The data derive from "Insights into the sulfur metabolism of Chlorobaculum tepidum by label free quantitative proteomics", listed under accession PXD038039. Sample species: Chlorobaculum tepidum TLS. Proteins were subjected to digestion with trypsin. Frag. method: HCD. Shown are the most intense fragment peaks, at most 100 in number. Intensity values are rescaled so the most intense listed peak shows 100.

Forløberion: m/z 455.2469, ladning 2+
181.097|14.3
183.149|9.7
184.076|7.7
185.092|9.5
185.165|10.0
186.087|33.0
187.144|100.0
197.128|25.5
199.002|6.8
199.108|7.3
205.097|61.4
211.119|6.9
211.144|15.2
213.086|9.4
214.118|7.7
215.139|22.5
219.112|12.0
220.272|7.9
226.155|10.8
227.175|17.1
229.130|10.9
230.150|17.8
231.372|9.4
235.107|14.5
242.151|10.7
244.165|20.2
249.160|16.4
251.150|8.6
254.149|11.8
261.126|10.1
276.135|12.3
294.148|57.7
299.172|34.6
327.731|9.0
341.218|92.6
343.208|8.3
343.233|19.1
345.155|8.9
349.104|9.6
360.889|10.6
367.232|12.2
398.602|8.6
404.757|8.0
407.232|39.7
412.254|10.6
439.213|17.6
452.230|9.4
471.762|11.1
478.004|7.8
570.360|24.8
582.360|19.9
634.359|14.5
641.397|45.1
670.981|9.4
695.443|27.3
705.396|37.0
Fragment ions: 205.097 (b2), 230.150 (y2-CH4SO), 276.135 (b3), 294.148 (y2), 299.172 (int. ANI), 341.218 (int. NIL), 343.233 (y3-CH4SO), 407.232 (y3), 412.254 (int. ANIL), 570.360 (y5-CH4SO), 634.359 (y5), 641.397 (y6-CH4SO), 705.396 (y6)
First choice: GFANILM[+15.9949]K
Confidence in the match: 0.99
Theoretical neutral mass: 908.4790 Da; Intensity explained: 43%; Bonds covered: 4 of 7; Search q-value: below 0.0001; Organism: Chlorobaculum tepidum; Precursor neutral mass: 908.479 Da